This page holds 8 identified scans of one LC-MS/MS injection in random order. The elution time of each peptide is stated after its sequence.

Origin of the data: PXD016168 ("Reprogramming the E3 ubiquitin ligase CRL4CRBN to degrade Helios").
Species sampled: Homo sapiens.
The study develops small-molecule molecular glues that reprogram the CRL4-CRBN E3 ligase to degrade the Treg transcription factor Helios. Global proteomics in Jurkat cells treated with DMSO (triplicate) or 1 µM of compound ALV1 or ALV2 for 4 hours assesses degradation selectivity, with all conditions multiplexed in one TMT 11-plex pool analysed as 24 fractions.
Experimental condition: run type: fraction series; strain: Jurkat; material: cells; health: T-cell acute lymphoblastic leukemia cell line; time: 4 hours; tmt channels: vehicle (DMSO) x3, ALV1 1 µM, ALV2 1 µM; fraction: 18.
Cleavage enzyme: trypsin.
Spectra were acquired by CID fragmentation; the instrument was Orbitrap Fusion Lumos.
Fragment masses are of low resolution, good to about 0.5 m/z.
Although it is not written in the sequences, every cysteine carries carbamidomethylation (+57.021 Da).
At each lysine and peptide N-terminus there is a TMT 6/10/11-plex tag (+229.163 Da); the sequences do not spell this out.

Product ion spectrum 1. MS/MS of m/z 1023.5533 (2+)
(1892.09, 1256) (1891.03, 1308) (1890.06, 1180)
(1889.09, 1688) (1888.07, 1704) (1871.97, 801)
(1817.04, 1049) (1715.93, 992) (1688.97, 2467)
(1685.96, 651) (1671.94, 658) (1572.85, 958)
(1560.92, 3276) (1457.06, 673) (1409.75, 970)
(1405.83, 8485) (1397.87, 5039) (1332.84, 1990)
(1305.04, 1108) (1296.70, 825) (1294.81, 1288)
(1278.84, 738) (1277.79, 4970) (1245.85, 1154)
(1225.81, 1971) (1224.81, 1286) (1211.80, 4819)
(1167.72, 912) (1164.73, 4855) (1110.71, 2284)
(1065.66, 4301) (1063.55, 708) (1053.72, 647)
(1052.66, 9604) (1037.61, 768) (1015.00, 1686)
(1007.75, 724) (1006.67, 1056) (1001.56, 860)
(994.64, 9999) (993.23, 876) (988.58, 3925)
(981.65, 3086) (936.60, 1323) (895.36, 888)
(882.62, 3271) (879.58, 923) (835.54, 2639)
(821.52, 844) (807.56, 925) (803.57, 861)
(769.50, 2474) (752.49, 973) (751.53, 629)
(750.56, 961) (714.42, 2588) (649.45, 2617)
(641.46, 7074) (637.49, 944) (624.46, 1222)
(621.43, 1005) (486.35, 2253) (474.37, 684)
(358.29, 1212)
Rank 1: QQYWTEVLQPLQQR (confidence 99%)
Marked peaks:
358.29  b1
486.35  b2
621.43  a3
624.46  y5-17
641.46  y5
649.45  b3
752.49  y6-17
769.50  y6
807.56  a4
835.54  b4
882.62  y7
936.60  b5
981.65  y8
1037.61  a6
1065.66  b6
1110.71  y9
1164.73  b7
1211.80  y10
1277.79  b8
1278.84  b8 iso1
1397.87  y11
1405.83  b9
1560.92  y12
1671.94  y13-17
1688.97  y13
1871.97  b13
Eluted at 170.5 min

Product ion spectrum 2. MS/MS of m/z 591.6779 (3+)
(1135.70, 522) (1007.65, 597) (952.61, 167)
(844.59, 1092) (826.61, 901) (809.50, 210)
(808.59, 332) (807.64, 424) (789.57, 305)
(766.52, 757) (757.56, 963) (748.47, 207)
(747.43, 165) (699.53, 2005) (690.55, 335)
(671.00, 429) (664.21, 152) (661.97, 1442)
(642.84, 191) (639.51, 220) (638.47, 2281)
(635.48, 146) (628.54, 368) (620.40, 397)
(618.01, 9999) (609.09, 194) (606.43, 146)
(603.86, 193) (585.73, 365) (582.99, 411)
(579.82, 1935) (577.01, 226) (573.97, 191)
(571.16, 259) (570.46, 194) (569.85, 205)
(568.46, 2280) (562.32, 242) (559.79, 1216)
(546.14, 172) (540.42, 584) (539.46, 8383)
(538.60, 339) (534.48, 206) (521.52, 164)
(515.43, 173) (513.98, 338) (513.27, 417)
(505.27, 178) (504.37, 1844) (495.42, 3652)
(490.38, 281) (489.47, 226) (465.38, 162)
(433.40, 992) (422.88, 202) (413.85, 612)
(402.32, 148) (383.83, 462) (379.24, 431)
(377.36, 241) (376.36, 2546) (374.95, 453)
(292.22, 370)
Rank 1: ATLLESYQVYK (confidence 99%)
Marked peaks:
376.36  y1
377.36  y1 iso1
383.83  y4^2
402.32  b2
413.85  b6-18^2
422.88  b6^2
495.42  b7-18^2
504.37  b7^2
515.43  b3
539.46  y2
540.42  y2 iso1
559.79  b8-18^2 or b8-17^2
568.46  b8^2
618.01  b9^2
628.54  b4
638.47  y3
639.51  y3 iso1
690.55  b10-18^2
699.53  b10^2
757.56  b5
766.52  y4
826.61  b6-18
844.59  b6
1007.65  b7
1135.70  b8
Eluted at 139.9 min

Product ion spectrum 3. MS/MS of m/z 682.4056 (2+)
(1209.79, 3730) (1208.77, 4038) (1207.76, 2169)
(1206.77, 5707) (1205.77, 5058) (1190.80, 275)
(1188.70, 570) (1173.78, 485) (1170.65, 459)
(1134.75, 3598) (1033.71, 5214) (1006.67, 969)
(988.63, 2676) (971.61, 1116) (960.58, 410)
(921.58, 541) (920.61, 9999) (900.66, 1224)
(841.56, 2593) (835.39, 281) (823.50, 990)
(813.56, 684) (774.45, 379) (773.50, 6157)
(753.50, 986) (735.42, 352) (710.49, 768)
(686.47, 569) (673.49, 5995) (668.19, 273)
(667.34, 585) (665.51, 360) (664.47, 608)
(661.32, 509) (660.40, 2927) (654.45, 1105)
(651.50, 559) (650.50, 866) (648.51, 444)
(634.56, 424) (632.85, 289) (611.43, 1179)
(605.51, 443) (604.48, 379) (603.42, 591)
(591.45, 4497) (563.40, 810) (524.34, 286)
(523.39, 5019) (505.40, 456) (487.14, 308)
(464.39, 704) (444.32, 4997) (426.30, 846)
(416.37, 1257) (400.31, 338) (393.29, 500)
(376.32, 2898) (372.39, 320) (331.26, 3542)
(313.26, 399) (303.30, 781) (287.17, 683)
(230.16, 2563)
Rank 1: TIFSYFK (confidence 99%)
Marked peaks:
303.30  a1
331.26  b1
376.32  y1
416.37  a2
426.30  b2-18
444.32  b2
505.40  y2-18
523.39  y2
524.34  y2 iso1
563.40  a3
591.45  b3
650.50  a4
660.40  b4-18
661.32  b4-18 iso1
673.49  precursor-18^2
686.47  y3
773.50  y4
774.45  y4 iso1
813.56  a5
823.50  b5-18
841.56  b5
920.61  y5
921.58  y5 iso1
960.58  a6
971.61  b6-17
988.63  b6
1033.71  y6
Eluted at 177.7 min

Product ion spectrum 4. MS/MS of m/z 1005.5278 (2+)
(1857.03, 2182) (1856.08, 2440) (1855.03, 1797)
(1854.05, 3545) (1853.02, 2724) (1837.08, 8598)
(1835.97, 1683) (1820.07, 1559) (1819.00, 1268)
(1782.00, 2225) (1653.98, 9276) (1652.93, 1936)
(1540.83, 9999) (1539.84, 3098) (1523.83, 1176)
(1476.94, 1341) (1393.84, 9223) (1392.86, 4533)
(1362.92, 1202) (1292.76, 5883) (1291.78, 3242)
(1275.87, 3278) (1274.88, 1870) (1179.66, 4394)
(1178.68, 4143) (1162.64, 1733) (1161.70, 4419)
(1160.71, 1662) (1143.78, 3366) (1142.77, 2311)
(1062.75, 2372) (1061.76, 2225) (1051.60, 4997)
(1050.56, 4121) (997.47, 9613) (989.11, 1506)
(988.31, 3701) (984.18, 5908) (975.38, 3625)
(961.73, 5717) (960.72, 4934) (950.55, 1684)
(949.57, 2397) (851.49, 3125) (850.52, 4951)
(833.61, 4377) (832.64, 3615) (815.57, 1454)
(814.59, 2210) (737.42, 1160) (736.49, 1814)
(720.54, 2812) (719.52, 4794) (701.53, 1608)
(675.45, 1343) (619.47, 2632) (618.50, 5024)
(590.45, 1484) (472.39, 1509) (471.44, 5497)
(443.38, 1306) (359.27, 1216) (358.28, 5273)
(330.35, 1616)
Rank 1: QLFTLQTVNSNGTSDR (confidence 99%)
Marked peaks:
330.35  a1
358.28  b1
443.38  a2
471.44  b2
472.39  b2 iso1
590.45  a3
618.50  b3
619.47  b3 iso1
701.53  b4-18
719.52  b4
720.54  b4 iso1
736.49  y7
814.59  b5-18
832.64  b5
850.52  y8
851.49  y8 iso1
949.57  y9
950.55  y9 iso1
960.72  b6
997.47  precursor-17^2
1050.56  y10
1061.76  b7
1142.77  b8-18
1143.78  b8-17
1160.71  b8
1178.68  y11
1274.88  b9
1291.78  y12
1392.86  y13
1539.84  y14
1652.93  y15
1819.00  b15-17
1820.07  b15-17 iso1
1835.97  b15
Eluted at 102.7 min

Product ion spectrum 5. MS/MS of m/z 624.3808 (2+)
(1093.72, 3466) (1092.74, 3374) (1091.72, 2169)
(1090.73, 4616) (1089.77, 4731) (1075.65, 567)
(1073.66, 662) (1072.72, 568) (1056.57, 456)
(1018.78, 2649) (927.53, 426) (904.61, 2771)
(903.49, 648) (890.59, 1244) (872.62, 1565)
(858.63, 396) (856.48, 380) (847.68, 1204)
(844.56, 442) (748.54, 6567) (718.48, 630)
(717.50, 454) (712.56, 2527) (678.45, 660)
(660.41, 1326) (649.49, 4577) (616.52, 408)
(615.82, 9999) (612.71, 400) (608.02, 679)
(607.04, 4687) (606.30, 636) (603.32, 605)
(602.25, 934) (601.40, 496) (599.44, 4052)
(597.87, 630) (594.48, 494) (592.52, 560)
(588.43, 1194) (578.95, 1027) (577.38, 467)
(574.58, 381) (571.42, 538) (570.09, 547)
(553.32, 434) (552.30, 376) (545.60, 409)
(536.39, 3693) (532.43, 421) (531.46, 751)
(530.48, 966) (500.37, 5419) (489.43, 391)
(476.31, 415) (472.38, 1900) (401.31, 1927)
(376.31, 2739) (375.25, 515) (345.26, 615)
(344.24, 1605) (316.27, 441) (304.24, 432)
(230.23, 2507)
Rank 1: NGVVLCK (confidence 99%)
Marked peaks:
316.27  a1
344.24  b1
376.31  y1
401.31  b2
472.38  a3
500.37  b3
536.39  y2
571.42  a4
599.44  b4
615.82  precursor-18^2
649.49  y3
712.56  b5
748.54  y4
844.56  a6
847.68  y5
872.62  b6
904.61  y6
Eluted at 56.7 min

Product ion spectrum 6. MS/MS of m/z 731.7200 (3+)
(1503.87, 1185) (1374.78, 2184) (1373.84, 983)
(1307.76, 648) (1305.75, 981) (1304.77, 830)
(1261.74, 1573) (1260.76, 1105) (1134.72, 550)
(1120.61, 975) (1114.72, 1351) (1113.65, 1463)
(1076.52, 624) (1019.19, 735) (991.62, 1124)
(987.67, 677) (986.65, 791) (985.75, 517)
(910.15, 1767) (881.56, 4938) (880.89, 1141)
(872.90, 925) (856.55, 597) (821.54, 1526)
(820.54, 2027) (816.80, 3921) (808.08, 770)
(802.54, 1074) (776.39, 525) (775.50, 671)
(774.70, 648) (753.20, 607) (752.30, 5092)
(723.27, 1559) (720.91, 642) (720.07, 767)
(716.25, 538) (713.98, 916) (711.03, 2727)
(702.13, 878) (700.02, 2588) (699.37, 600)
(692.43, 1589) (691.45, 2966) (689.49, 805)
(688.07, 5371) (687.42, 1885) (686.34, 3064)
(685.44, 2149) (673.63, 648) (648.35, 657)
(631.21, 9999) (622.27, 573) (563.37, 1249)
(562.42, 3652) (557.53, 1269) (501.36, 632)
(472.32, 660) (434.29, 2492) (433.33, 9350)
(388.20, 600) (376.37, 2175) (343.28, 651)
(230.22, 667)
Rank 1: LQDVGNEQFLEEEGK (confidence 99%)
Marked peaks:
343.28  b1
376.37  y1
433.33  y2
434.29  y2 iso1
557.53  b8^2
562.42  y3
563.37  y3 iso1
631.21  b9^2
685.44  b4
691.45  y4
692.43  y4 iso1
752.30  b11^2
802.54  y5-18
816.80  b12^2
820.54  y5
856.55  b6
880.89  b13^2
985.75  b7
1113.65  b8
1260.76  b9
1373.84  b10
Eluted at 120.3 min

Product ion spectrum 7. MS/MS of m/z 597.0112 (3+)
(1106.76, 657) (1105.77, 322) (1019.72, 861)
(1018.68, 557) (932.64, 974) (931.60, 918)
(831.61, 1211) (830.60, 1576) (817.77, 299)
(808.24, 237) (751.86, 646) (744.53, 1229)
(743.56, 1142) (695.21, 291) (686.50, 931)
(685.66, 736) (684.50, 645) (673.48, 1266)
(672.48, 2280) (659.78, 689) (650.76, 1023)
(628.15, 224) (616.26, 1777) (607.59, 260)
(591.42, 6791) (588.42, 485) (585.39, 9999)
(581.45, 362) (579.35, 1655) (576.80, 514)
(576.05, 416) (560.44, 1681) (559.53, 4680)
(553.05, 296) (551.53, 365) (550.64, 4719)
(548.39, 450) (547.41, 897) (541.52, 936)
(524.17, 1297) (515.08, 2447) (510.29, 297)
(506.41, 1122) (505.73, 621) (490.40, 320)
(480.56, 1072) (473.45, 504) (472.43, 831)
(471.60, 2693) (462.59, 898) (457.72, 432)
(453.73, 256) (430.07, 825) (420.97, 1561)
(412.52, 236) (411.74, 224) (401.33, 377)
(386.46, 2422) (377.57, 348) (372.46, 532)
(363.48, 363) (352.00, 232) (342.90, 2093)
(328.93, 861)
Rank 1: LFGHSSTSALSAILR (confidence 99%)
Marked peaks:
342.90  b4^2
372.46  y7^2
386.46  b5^2
401.33  y3
430.07  b6^2
480.56  b7^2
490.40  b2
515.08  b8-18^2
524.17  b8^2
547.41  b3
550.64  b9-18^2
559.53  y5 or b9^2
591.42  precursor-18^3
616.26  b10^2
650.76  y13^2 or b11-18^2
672.48  y6
673.48  y6 iso1
684.50  b4
743.56  y7
808.24  b14^2
830.60  y8
931.60  y9
1018.68  y10
1105.77  y11
Eluted at 157.3 min

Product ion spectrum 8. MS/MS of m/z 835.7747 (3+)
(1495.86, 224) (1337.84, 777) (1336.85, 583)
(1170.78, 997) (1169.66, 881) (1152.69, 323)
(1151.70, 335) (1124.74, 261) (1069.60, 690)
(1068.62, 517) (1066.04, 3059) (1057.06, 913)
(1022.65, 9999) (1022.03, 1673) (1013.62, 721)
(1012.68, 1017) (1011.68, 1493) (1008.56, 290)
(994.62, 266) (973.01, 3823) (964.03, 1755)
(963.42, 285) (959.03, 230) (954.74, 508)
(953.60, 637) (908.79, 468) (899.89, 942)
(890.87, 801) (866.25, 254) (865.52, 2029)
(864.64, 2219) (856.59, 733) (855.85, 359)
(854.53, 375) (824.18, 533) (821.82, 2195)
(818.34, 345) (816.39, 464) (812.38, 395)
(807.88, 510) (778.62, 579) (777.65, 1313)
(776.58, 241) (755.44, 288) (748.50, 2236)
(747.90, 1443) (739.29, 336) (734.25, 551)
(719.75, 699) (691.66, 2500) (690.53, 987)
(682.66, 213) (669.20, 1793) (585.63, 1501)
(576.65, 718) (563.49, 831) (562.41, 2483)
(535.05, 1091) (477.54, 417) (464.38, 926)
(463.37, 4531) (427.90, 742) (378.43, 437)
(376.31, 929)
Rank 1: CHVEVVDTPDIFSSQVSK (confidence 99%)
Marked peaks:
376.31  y1
378.43  b4^2
427.90  b5^2
463.37  y2
464.38  y2 iso1
477.54  b6^2
535.05  b7^2
562.41  y3
563.49  y3 iso1
585.63  b8^2
669.20  y10^2
690.53  y4
691.66  b10^2
719.75  y11^2
747.90  b11^2
755.44  b4
821.82  b12^2
854.53  b5
864.64  y6
953.60  b6
994.62  y7-17
1011.68  y7
1012.68  y7 iso1
1022.03  b16^2
1068.62  b7
1124.74  y8
1151.70  b8-18
1169.66  b8
1336.85  y10
Eluted at 121.7 min